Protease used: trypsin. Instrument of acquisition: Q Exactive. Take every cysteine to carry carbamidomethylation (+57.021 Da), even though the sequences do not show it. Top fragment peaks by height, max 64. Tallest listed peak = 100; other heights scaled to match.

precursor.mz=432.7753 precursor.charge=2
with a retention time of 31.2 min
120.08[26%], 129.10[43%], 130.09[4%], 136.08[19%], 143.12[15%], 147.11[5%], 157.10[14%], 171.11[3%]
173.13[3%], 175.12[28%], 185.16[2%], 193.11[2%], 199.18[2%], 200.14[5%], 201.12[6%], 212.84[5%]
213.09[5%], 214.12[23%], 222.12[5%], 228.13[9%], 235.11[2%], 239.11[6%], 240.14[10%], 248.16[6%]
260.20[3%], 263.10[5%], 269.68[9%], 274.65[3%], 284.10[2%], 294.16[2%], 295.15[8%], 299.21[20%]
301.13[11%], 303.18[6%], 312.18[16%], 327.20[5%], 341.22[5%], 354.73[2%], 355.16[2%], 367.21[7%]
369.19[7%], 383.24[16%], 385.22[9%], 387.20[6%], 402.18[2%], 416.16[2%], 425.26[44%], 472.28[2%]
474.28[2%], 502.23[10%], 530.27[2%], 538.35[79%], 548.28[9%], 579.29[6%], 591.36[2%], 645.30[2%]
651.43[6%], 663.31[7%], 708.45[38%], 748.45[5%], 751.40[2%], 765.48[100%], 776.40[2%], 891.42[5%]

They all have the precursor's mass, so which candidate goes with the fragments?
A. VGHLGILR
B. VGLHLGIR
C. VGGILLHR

C, that is, VGGILLHR.

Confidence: 99%
Ions assigned:
a2: 129.10
GI-CO internal: 143.12
b2: 157.10
GI internal: 171.11
y1: 175.12
b3: 214.12
GGI internal: 228.13
y4^2: 269.68
y2-NH3: 295.15
a4: 299.21
y2: 312.18
b4: 327.20
GGIL internal: 341.22
y6^2: 354.73
y7^2: 383.24
y3: 425.26
y4: 538.35
y5: 651.43
y6: 708.45
y7-NH3: 748.45
y7: 765.48